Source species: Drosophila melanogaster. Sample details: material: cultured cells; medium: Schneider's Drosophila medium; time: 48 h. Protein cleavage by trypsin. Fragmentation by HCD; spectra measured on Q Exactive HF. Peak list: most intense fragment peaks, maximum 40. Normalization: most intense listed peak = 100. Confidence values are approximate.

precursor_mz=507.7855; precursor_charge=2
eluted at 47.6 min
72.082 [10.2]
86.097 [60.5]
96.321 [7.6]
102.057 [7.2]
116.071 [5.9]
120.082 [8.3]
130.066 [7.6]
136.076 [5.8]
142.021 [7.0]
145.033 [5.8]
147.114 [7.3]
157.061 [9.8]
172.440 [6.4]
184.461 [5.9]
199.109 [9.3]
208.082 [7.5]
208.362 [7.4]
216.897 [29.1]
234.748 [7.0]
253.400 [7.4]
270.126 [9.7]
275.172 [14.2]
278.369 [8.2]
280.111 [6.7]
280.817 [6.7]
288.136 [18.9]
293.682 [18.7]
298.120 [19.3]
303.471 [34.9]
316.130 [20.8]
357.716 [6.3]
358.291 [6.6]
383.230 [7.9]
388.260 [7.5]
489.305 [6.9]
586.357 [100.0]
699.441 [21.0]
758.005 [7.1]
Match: EWIPTIAGK - firm, 99%
Chemical formula: C48H75N11O13 | Calculated monoisotopic mass: 1013.5546 Da | Explained intensity: 59% | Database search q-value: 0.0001 | Protein: ALG-2 interacting protein X (ALiX, Q9VB05) | Protein's organism: Drosophila melanogaster | Neutral mass: 1013.556 Da | Order not fixed by the main ion series: E1-W2, A7-G8
Peak identities: imm(L/I) 86.097, a1 102.057, y1 147.114, int PT 199.109, y3 275.172, a2 288.136, y6^2 293.682, b2-H2O 298.120, b2 316.130, int PTIA 383.230, y4 388.260, y5 489.305, y6 586.357, y7 699.441